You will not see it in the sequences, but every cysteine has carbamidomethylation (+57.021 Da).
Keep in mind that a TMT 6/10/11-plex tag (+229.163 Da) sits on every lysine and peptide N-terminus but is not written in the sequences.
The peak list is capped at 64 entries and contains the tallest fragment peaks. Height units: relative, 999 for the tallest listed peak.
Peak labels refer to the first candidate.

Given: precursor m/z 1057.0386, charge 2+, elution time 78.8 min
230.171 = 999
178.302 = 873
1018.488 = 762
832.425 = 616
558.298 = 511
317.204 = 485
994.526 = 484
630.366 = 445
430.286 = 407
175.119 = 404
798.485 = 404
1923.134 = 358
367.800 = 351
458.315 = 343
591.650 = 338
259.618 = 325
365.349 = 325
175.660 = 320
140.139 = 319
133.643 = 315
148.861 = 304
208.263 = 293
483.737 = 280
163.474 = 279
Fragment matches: 175.119 is y1 | 558.298 is y6 | 994.526 is y10 | 317.204 is b1 | 430.286 is b2 | 630.366 is b4 | 832.425 is b6 | 1018.488 is b8 | 230.171 is tag ion
Sequence: SLAESDGETPPIEGPGATR 90%
Elemental formula: C86[13C]4H146N23[15N]O34; Intensity explained: 49%; Order taken from the database: A3-E4, S5-D6, G7-E8, P10-E13, G14-T18

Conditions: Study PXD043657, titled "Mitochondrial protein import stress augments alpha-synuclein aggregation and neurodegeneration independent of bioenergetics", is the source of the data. The sample under study is from Mus musculus. Sample details: material: spinal cord, Triton X-100 insoluble fraction; extract: 0.5% Triton X-100 insoluble fraction. Proteolysis: trypsin. Instrument for these spectra: Orbitrap Fusion Lumos.